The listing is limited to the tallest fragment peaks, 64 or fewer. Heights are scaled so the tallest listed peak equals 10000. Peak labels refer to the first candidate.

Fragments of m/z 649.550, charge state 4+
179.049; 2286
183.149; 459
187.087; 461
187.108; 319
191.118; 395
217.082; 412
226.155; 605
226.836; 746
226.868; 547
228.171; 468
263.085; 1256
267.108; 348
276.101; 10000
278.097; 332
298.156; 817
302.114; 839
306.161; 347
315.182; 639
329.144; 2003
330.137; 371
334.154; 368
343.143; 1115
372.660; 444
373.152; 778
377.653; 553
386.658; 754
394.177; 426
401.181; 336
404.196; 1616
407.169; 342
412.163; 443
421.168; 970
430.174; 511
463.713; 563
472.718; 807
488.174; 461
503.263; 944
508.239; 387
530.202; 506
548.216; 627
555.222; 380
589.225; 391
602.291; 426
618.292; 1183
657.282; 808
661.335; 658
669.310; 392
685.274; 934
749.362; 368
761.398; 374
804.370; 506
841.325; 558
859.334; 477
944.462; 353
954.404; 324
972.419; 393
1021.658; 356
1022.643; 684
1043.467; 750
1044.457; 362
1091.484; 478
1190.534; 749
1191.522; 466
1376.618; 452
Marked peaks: y1 +C(cam) = 179.05, y2 +P = 276.10, y3 +K = 404.20, y4 +V = 503.26, y5 +D = 618.29, y6 +W = 804.37, y9 +TDA = 1091.48, b4 = 548.22, b5 +H = 685.27, b5(2+) = 343.14, b6(2+) +S = 386.66, b7 +S = 859.33, b7(2+) = 430.17, b8 +L = 972.42, b9 +A = 1043.47, b10 +F = 1190.53, b11 +W = 1376.62, y6-17(2+) = 394.18, b4-18 = 530.20, b6-18(2+) = 377.65, b7-18 = 841.33, b7-18(2+) = 421.17, b8-18 = 954.40, a2 = 263.09, a5 = 657.28, int. TD = 217.08, int. KP = 226.16, int. VK = 228.17, int. EH = 267.11, int. WD = 302.11, int. FW-28 = 306.16, int. WK = 315.18, int. FW = 334.15, int. DAW = 373.15, int. WDV = 401.18, int. DAWD = 488.17
Best match: C(pyrocam)FKEHSSLAFWKTDAWDVKPC(cam)
Conf.: 70%

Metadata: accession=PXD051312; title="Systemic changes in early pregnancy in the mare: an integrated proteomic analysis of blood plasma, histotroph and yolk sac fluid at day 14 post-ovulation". Organism of origin: Equus caballus. Peptides were generated by digestion with trypsin. Method used for fragmentation: HCD.